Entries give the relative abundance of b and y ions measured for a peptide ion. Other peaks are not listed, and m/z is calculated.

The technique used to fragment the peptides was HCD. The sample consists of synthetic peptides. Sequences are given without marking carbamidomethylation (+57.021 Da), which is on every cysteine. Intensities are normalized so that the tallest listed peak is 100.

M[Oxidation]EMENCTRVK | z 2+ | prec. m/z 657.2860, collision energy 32
147.113=24 (y1)
246.181=15 (y2)
277.085=68 (b2)
389.205=10 (y6++)
402.282=16 (y3)
408.126=41 (b3)
453.727=7 (y7++)
503.330=18 (y4)
519.247=51 (y8++)
534.699=11 (b8++)
583.768=14 (y9++)
584.233=9 (b9++)
663.361=28 (y5)
777.404=70 (y6)
906.446=82 (y7)
1037.487=100 (y8)
1068.391=9 (b8)
1166.529=18 (y9)
1167.459=13 (b9)

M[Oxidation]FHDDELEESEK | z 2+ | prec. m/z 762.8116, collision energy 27
147.113=12 (y1)
276.155=6 (y2)
295.111=7 (b2)
363.187=18 (y3)
432.170=17 (b3)
492.230=12 (y4)
517.200=3 (b8++)
547.197=7 (b4)
581.721=3 (b9++)
615.760=100 (y10++)
621.273=9 (y5)
625.237=1 (b10++)
662.224=6 (b5)
689.294=12 (y11++)
734.357=7 (y6)
791.266=8 (b6)
863.399=6 (y7)
904.351=9 (b7)
978.426=12 (y8)
1033.393=10 (b8)
1093.453=34 (y9)
1162.436=10 (b9)
1230.512=22 (y10)
1249.468=4 (b10)
1377.580=2 (y11)
1378.510=6 (b11)

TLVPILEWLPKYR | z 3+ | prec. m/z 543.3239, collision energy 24
215.139=36 (b2)
314.207=9 (b3)
552.814=5 (y8++)
563.330=5 (y4)
609.356=3 (y9++)
657.882=100 (y10++)
676.414=2 (y5)
707.416=33 (y11++)
862.493=2 (y6)
991.536=3 (y7)
1104.620=2 (y8)

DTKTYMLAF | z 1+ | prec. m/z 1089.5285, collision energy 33
166.086=10 (y1)
217.082=13 (b2)
237.123=31 (y2)
345.177=49 (b3)
350.207=9 (y3)
446.225=100 (b4)
609.288=35 (b5)
740.328=57 (b6)
853.412=37 (b7)
873.454=14 (y7)
924.450=32 (b8)

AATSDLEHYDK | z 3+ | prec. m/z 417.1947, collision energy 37
143.081=100 (b2)
147.113=55 (y1)
244.129=12 (b3)
262.140=53 (y2)
281.635=8 (y4++)
346.156=2 (y5++)
402.698=14 (y6++)
425.203=87 (y3)
460.211=9 (y7++)
494.722=4 (b9++)
503.727=9 (y8++)
554.251=20 (y9++)
562.262=86 (y4)
691.305=40 (y5)
804.389=28 (y6)
919.416=22 (y7)
988.437=3 (b9)
1006.448=16 (y8)

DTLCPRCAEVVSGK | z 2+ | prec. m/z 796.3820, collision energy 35
147.113=49 (y1)
204.134=58 (y2)
217.082=37 (b2)
291.166=100 (y3)
330.166=5 (b3)
390.235=25 (y4)
452.194=1 (b7++)
487.713=2 (b8++)
489.303=8 (y5)
490.197=5 (b4)
551.787=2 (y10++)
552.234=10 (b9++)
601.768=4 (b10++)
618.346=2 (y6)
631.803=6 (y11++)
688.345=3 (y12++)
689.383=2 (y7)
738.869=11 (y13++)
743.350=4 (b6)
849.413=1 (y8)
903.381=2 (b7)
974.418=5 (b8)
1102.567=10 (y10)
1103.461=62 (b9)
1202.529=32 (b10)
1262.598=6 (y11)
1301.598=17 (b11)
1388.630=5 (b12)
1445.651=2 (b13)

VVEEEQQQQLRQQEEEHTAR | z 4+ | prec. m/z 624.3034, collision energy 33
175.119=9 (y1)
199.144=67 (b2)
242.635=2 (y4++)
246.156=4 (y2)
291.135=3 (y7+++)
307.156=2 (y5++)
328.187=10 (b3)
347.204=12 (y3)
428.541=2 (y10+++)
484.263=23 (y4)
508.922=3 (y12+++)
551.608=3 (y13+++)
613.305=19 (y5)
636.981=8 (y15+++)
642.308=70 (y10++)
679.995=9 (y16+++)
698.850=52 (y11++)
723.009=3 (y17+++)
742.348=27 (y6)
762.879=63 (y12++)
766.023=9 (y18+++)
826.909=100 (y13++)
871.390=17 (y7)
890.938=94 (y14++)
954.967=43 (y15++)
999.449=8 (y8)
1019.488=45 (y16++)
1084.010=16 (y17++)
1127.508=8 (y9)

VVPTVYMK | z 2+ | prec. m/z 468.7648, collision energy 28
147.113=4 (y1)
199.144=21 (b2)
278.153=2 (y2)
369.696=100 (y6++)
419.231=2 (y7++)
441.217=6 (y3)
540.285=7 (y4)
641.333=12 (y5)
738.385=83 (y6)

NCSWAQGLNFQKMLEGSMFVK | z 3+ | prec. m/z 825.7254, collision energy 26
147.113=9 (y1)
246.181=7 (y2)
275.081=89 (b2)
362.113=22 (b3)
393.250=4 (y3)
548.192=4 (b4)
585.307=9 (y10++)
619.229=7 (b5)
649.336=4 (y11++)
668.344=13 (y6)
722.870=7 (y12++)
747.288=4 (b6)
779.891=18 (y13++)
797.386=22 (y7)
864.944=51 (y15++)
910.470=16 (y8)
928.974=40 (y16++)
964.492=91 (y17++)
1041.511=11 (y9)
1057.532=58 (y18++)
1101.048=100 (y19++)
1169.606=4 (y10)

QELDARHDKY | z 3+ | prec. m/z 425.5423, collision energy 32
182.081=51 (y1)
213.105=4 (y3++)
258.108=6 (b2)
281.635=1 (y4++)
310.176=33 (y2)
359.685=5 (y5++)
371.193=16 (b3)
395.204=100 (y6++)
425.203=10 (y3)
425.712=12 (b7++)
452.717=73 (y7++)
509.259=43 (y8++)
547.273=25 (b9++)
562.262=9 (y4)
573.781=6 (y9++)
718.363=3 (y5)
789.400=8 (y6)
904.427=11 (y7)
1017.511=1 (y8)

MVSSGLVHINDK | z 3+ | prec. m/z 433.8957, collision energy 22
147.113=2 (y1)
231.116=15 (b2)
262.140=1 (y2)
313.666=2 (y5++)
363.201=1 (y6++)
376.183=3 (y3)
448.253=7 (y8++)
489.267=4 (y4)
491.769=9 (y9++)
535.285=100 (y10++)
584.820=28 (y11++)
626.326=10 (y5)
725.394=7 (y6)
895.500=3 (y8)
982.532=2 (y9)

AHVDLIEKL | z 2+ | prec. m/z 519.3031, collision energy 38
132.102=3 (y1)
209.103=100 (b2)
260.197=26 (y2)
308.172=23 (b3)
389.239=9 (y3)
423.199=38 (b4)
483.785=3 (y8++)
502.324=3 (y4)
536.283=37 (b5)
615.408=2 (y5)
649.367=10 (b6)
730.435=2 (y6)
778.409=3 (b7)
829.503=3 (y7)